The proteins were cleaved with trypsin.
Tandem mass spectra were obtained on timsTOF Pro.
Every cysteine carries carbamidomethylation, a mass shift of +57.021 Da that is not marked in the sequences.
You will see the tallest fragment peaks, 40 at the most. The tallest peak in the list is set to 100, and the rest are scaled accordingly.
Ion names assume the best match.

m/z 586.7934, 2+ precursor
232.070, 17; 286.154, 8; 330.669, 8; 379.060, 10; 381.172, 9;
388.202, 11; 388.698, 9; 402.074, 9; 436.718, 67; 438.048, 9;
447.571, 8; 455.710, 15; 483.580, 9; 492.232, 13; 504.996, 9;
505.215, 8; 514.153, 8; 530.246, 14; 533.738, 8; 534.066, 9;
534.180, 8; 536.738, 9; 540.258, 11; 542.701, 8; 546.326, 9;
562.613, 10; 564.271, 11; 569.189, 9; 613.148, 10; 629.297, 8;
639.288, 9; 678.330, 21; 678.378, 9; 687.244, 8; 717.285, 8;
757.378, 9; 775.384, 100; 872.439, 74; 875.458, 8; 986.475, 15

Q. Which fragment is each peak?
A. {"492.232": "y4", "678.330": "y6 +SV", "775.384": "y7 +P", "388.202": "y7^2", "872.439": "y8 +P", "436.718": "y8^2", "986.475": "y9 +N", "286.154": "y2-18", "330.669": "y6-18^2", "757.378": "y7-18", "381.172": "b4-17", "564.271": "b6-18"}

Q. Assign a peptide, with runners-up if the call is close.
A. VSNPPSVTSER (prob. 0.99)

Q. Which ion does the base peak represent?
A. The peak at m/z 775.384 comes from y7, that is, the last 7 residues (PSVTSER), charge 1+.

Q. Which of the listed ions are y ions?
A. y4, y6, y7, y8 and y9.

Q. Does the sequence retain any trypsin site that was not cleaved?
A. No missed cleavages.

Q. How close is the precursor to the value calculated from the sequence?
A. The m/z should be 586.7989 in theory, so the error is -9.4 ppm.